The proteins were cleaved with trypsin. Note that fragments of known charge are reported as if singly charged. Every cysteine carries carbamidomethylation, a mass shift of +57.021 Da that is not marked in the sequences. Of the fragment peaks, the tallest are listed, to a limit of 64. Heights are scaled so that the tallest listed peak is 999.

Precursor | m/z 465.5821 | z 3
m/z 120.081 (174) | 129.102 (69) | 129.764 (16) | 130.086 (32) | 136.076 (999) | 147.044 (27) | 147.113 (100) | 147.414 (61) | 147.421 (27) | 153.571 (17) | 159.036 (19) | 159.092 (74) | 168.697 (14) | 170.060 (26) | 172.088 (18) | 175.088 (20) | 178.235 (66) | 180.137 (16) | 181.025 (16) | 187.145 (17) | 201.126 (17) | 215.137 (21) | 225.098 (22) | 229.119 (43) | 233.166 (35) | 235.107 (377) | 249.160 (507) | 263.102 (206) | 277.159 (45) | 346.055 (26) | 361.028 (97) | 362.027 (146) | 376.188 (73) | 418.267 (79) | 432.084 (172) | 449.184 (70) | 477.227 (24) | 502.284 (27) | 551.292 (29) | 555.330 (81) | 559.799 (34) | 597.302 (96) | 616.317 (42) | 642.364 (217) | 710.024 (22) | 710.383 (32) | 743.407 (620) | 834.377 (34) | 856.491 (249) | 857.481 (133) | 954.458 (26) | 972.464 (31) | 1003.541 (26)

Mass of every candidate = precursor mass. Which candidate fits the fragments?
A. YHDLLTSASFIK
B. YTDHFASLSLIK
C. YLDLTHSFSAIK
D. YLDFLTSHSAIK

The answer is D. Count the b and y ions that match: 1 for A, 2 for B, 6 for C and 10 for D.

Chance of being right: 0.99
Explained peaks: 120.08 -> F immonium, 129.10 -> y1-H2O, 130.09 -> y1-NH3, 136.08 -> Y immonium, 147.11 -> y1, 187.15 -> internal-LT-CO, 201.13 -> y4-NH3++, 215.14 -> internal-LT, 225.10 -> internal-SH, 229.12 -> internal-LD, 235.11 -> internal-DF-CO, 249.16 -> a2, 263.10 -> internal-DF, 277.16 -> b2, 376.19 -> internal-LDF, 418.27 -> y4, 502.28 -> y9++, 551.29 -> y10-NH3++, 555.33 -> y5, 559.80 -> y10++, 642.36 -> y6, 743.41 -> y7, 856.49 -> y8, 1003.54 -> y9